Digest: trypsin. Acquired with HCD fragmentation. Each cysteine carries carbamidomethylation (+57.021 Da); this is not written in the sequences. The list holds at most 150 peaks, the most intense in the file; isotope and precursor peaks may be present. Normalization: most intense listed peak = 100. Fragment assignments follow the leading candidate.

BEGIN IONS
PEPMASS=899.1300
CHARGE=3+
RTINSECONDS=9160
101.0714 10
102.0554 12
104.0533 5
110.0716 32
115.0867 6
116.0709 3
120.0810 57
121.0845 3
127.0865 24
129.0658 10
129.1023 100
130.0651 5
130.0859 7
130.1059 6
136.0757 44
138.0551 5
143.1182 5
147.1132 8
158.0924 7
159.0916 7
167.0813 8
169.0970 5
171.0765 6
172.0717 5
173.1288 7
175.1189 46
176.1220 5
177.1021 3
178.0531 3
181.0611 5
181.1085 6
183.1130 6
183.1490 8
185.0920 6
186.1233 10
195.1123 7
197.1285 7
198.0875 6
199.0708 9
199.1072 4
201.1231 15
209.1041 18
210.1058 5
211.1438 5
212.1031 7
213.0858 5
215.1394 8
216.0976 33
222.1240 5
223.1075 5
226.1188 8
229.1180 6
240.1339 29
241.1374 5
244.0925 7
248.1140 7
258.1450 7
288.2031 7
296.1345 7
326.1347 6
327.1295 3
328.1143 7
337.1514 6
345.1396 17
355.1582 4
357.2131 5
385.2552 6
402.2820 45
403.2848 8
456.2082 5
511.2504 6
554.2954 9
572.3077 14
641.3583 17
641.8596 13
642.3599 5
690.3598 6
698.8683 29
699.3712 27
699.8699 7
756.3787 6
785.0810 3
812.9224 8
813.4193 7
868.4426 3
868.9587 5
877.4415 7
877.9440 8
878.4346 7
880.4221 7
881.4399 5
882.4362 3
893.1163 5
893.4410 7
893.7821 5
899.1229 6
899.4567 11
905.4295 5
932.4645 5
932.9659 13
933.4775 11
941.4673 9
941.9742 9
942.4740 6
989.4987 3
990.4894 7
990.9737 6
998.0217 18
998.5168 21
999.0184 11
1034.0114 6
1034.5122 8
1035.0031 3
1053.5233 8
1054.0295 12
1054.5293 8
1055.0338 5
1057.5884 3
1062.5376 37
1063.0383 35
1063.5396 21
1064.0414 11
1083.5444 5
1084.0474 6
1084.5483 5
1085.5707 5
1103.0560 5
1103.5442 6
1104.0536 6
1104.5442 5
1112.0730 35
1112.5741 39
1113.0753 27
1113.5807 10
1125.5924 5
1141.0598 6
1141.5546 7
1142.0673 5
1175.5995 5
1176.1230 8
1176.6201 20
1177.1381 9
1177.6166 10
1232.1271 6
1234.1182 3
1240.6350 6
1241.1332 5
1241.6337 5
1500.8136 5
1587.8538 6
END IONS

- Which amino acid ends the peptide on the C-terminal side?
  R = arginine.

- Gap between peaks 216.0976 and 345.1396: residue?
  Gap 129.0420: glutamate (E), residue mass 129.0426.

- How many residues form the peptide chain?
  22 residues.

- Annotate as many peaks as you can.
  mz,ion
175.12,y1
402.28,y3
1125.59,y9
641.36,y10 2+
698.87,y11 2+
756.38,y12 2+
812.92,y13 2+
877.44,y14 2+
941.47,y15 2+
998.02,y16 2+
1062.54,y17 2+
1112.07,y18 2+
1176.12,y19 2+
1240.64,y20 2+
216.10,b2
345.14,b3
572.31,b5
158.09,y1-NH3
385.26,y3-NH3
690.36,y11-NH3 2+
868.44,y14-H2O 2+
932.46,y15-H2O 2+
932.97,y15-NH3 2+
989.50,y16-NH3 2+
1054.03,y17-NH3 2+
1103.06,y18-H2O 2+
1103.54,y18-NH3 2+
1232.13,y20-NH3 2+
198.09,b2-H2O
199.07,b2-NH3
327.13,b3-H2O
328.11,b3-NH3
456.21,b4-NH3
554.30,b5-H2O
1053.52,b9-H2O
893.12,precursor-H2O 3+
899.12,precursor 3+
201.12,VE-CO internal
229.12,VE internal
240.13,EK-H2O internal
244.09,NE internal
258.15,EK internal
357.21,EKV internal
101.07,Imm-Q
102.06,Imm-E
120.08,Imm-F
136.08,Imm-Y
121.08,Imm-F M+1
176.12,y1 M+1
241.14,EK-H2O internal M+1
403.28,y3 M+1
641.86,y10 2+ M+1
642.36,y10 2+ M+2
699.37,y11 2+ M+1
699.87,y11 2+ M+2
813.42,y13 2+ M+1
877.94,y14 2+ M+1
899.46,precursor 3+ M+1
941.97,y15 2+ M+1
942.47,y15 2+ M+2
998.52,y16 2+ M+1
999.02,y16 2+ M+2
1054.53,y17-NH3 2+ M+1
1055.03,y17-NH3 2+ M+2
1063.04,y17 2+ M+1
1063.54,y17 2+ M+2
1064.04,y17 2+ M+3
1104.05,y18-NH3 2+ M+1
1112.57,y18 2+ M+1
1113.08,y18 2+ M+2
1113.58,y18 2+ M+3
1176.62,y19 2+ M+1
1241.13,y20 2+ M+1
1241.63,y20 2+ M+2

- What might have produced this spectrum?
  TNEKVELQELN(+0.98)DRFANYIDKVR (very high)

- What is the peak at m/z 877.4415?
  Ion y14 2+ is the peak at m/z 877.4415: the last 14 residues (ELNDRFANYIDKVR), charge 2+.

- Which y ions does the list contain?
  y1, y3, y9, y10, y11, y12, y13, y14, y15, y16, y17, y18, y19 and y20.